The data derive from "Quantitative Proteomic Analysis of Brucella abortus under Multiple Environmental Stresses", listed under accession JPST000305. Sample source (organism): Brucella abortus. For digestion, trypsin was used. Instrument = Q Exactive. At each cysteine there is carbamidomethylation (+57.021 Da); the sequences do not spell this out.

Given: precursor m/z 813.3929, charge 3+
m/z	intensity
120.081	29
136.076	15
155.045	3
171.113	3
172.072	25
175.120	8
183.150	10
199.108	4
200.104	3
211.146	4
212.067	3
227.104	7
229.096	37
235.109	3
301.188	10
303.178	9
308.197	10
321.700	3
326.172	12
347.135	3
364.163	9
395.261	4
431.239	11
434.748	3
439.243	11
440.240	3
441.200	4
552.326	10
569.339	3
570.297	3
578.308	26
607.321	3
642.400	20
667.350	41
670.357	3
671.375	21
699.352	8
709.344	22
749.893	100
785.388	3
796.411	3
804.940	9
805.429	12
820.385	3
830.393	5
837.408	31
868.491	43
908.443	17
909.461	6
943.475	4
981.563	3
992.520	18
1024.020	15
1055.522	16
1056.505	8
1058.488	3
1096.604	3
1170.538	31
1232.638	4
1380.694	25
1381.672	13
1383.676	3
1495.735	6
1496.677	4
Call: NGGYPPLMIDPIDFAQMFQQR
Confidence in the match: 0.99
Modifications: none; Calculated monoisotopic mass: 2437.1559 Da; Error: +0.4 ppm; Share of listed intensity explained: 58%; Backbone bonds with an ion: 16 of 20; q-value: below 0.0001; Precursor neutral mass: 2437.157 Da
Peak labels:
120.081	29	imm(F)
136.076	15	imm(Y)
155.045	3	b_2-NH3
171.113	3	n/a
172.072	25	b_2
175.120	8	y_1
183.150	10	internal PL-CO
199.108	4	n/a
200.104	3	internal AQ
211.146	4	internal PL
212.067	3	b_3-NH3
227.104	7	n/a
229.096	37	b_3
235.109	3	n/a
301.188	10	n/a
303.178	9	y_2
308.197	10	internal PPL
321.700	3	n/a
326.172	12	internal IDP
347.135	3	n/a
364.163	9	n/a
395.261	4	n/a
431.239	11	y_3
434.748	3	n/a
439.243	11	internal PPLM
440.240	3	n/a
441.200	4	internal DPID
552.326	10	internal PPLMI
569.339	3	n/a
570.297	3	internal PLMID
578.308	26	y_4
607.321	3	n/a
642.400	20	n/a
667.350	41	internal PPLMID
670.357	3	n/a
671.375	21	n/a
699.352	8	b_7
709.344	22	y_5
749.893	100	n/a
785.388	3	n/a
796.411	3	n/a
804.940	9	n/a
805.429	12	n/a
820.385	3	y_6-NH3
830.393	5	b_8
837.408	31	y_6
868.491	43	n/a
908.443	17	y_7
909.461	6	n/a
943.475	4	b_9
981.563	3	n/a
992.520	18	n/a
1024.020	15	y_17^2+
1055.522	16	y_8
1056.505	8	n/a
1058.488	3	b_10
1096.604	3	n/a
1170.538	31	y_9
1232.638	4	n/a
1380.694	25	y_11
1381.672	13	n/a
1383.676	3	b_13
1495.735	6	y_12
1496.677	4	n/a